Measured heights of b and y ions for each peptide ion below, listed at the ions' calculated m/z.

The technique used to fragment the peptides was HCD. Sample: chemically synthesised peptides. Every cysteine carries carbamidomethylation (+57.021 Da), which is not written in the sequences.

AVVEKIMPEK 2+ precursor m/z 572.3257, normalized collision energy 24
BEGIN PEAKS
147.1128 <2199> "y1"
171.1128 <3300> "b2"
270.1812 <1700> "b3"
276.1554 <200> "y2"
373.2082 <3999> "y3"
399.2238 <1100> "b4"
437.7388 <300> "y7++"
487.2730 <9999> "y8++"
504.2487 <1999> "y4"
527.3188 <400> "b5"
536.8072 <1600> "y9++"
617.3327 <2500> "y5"
640.4028 <2300> "b6"
745.4277 <2400> "y6"
771.4433 <2600> "b7"
874.4703 <3798> "y7"
973.5387 <6000> "y8"
997.5387 <1800> "b9"
END PEAKS

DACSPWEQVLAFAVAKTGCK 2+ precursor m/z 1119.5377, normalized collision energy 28
BEGIN PEAKS
347.1020 <2500> "b3"
364.1649 <2500> "y3"
465.2126 <7499> "y4"
593.3076 <5000> "y5"
664.3447 <7499> "y6"
763.4131 <5000> "y7"
834.4502 <7499> "y8"
846.3087 <2500> "b7"
902.9744 <5000> "y16++"
981.5186 <7499> "y9"
1052.5558 <9999> "y10"
1073.4357 <5000> "b9"
1165.6398 <7499> "y11"
1264.7083 <2500> "y12"
1392.7667 <2500> "y13"
END PEAKS

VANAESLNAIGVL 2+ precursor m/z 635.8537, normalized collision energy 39
BEGIN PEAKS
132.1019 <9999> "y1"
171.1128 <5898> "b2"
231.1703 <3798> "y2"
285.1557 <5097> "b3"
356.1928 <4199> "b4"
485.2354 <2400> "b5"
572.2675 <2099> "b6"
685.3515 <2400> "b7"
799.3945 <3701> "b8"
870.4316 <8500> "b9"
END PEAKS

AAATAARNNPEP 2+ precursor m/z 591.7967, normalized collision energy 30
BEGIN PEAKS
143.0815 <8334> "b2"
214.1186 <7221> "b3"
315.1663 <4443> "b4"
386.2034 <1666> "b5"
456.2089 <2221> "y4"
613.3416 <2778> "b7"
726.3529 <3332> "y6"
727.3846 <7221> "b8"
797.3900 <9999> "y7"
868.4272 <7778> "y8"
969.4749 <6113> "y9"
1040.5120 <2778> "y10"
END PEAKS

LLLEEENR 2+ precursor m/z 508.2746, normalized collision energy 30
BEGIN PEAKS
175.1190 <300> "y1"
227.1754 <3601> "b2"
289.1619 <500> "y2"
340.2595 <200> "b3"
395.1905 <500> "y6++"
418.2045 <600> "y3"
451.7325 <200> "y7++"
547.2471 <2199> "y4"
676.2897 <4299> "y5"
789.3737 <9999> "y6"
902.4578 <1300> "y7"
END PEAKS

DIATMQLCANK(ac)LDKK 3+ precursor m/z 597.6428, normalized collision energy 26
BEGIN PEAKS
147.1128 <100> "y1"
229.1183 <1300> "b2"
275.2078 <300> "y2"
300.1554 <200> "b3"
566.3132 <200> "y9++"
630.3425 <600> "y10++"
695.8627 <1300> "y11++"
746.3865 <2500> "y12++"
773.3862 <800> "b7"
781.9051 <9999> "y13++"
787.4672 <100> "y6"
858.5043 <200> "y7"
1018.5350 <500> "y8"
1131.6190 <300> "y9"
1288.6024 <100> "b11"
END PEAKS

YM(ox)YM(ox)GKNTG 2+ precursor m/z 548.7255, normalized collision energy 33
BEGIN PEAKS
177.0870 <2500> "y2"
291.1299 <1071> "y3"
311.1060 <9643> "b2"
393.6762 <714> "y7++"
419.2249 <1071> "y4"
460.6857 <357> "b7++"
467.1939 <1071> "y8++"
474.1693 <2500> "b3"
476.2463 <5712> "y5"
621.2047 <714> "b4"
623.2817 <3928> "y6"
786.3451 <9999> "y7"
806.3212 <357> "b6"
920.3641 <714> "b7"
933.3805 <1786> "y8"
END PEAKS

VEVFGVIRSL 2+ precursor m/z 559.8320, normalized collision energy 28
BEGIN PEAKS
132.1019 <200> "y1"
229.1183 <9999> "b2"
328.1867 <3200> "b3"
375.2350 <900> "y3"
396.2423 <600> "y7++"
445.7766 <400> "y8++"
475.2551 <300> "b4"
488.3191 <2400> "y4"
532.2766 <400> "b5"
587.3875 <900> "y5"
631.3450 <200> "b6"
644.4090 <8300> "y6"
791.4774 <9799> "y7"
890.5458 <7001> "y8"
900.5302 <300> "b8"
1019.5884 <1100> "y9"
END PEAKS

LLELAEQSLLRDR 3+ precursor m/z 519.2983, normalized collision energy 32
BEGIN PEAKS
175.1190 <800> "y1"
227.1754 <1300> "b2"
290.1459 <100> "y2"
356.2180 <400> "b3"
444.2565 <600> "y7++"
508.7778 <600> "y8++"
544.2964 <2199> "y9++"
600.8384 <3501> "y10++"
665.3597 <9999> "y11++"
721.9017 <2600> "y12++"
END PEAKS

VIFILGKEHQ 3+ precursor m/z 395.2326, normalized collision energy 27
BEGIN PEAKS
213.1598 <2300> "b2"
356.1928 <1200> "y6++"
412.7349 <3501> "y7++"
486.2691 <9701> "y8++"
542.8111 <3601> "y9++"
711.3784 <9999> "y6"
824.4625 <4299> "y7"
971.5309 <1000> "y8"
END PEAKS

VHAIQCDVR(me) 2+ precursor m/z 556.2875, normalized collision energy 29
BEGIN PEAKS
189.1346 <1200> "y1"
237.1346 <6000> "b2"
288.2030 <4799> "y2"
308.1717 <3401> "b3"
421.2558 <800> "b4"
506.7533 <5698> "y8++"
549.3143 <100> "b5"
563.2606 <700> "y4"
691.3192 <1999> "y5"
804.4033 <3798> "y6"
824.3719 <1500> "b7"
875.4404 <9999> "y7"
END PEAKS

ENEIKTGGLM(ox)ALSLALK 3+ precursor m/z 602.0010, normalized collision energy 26
BEGIN PEAKS
147.1128 <900> "y1"
244.0928 <1400> "b2"
260.1969 <700> "y2"
322.7207 <400> "y6++"
331.2340 <1000> "y3"
358.2393 <100> "y7++"
373.1354 <800> "b3"
431.7570 <5000> "y8++"
444.3181 <1000> "y4"
486.2195 <500> "b4"
488.2990 <700> "y9++"
531.3501 <6201> "y5"
580.7844 <400> "b11++"
595.8443 <1100> "y12++"
644.4341 <5000> "y6"
659.8918 <6098> "y13++"
715.4713 <9999> "y7"
716.4338 <5800> "y14++"
780.9551 <4299> "y15++"
829.4451 <600> "b16++"
837.9766 <700> "y16++"
862.5067 <3798> "y8"
942.4891 <700> "b9"
1089.6337 <200> "y11"
1190.6813 <500> "y12"
END PEAKS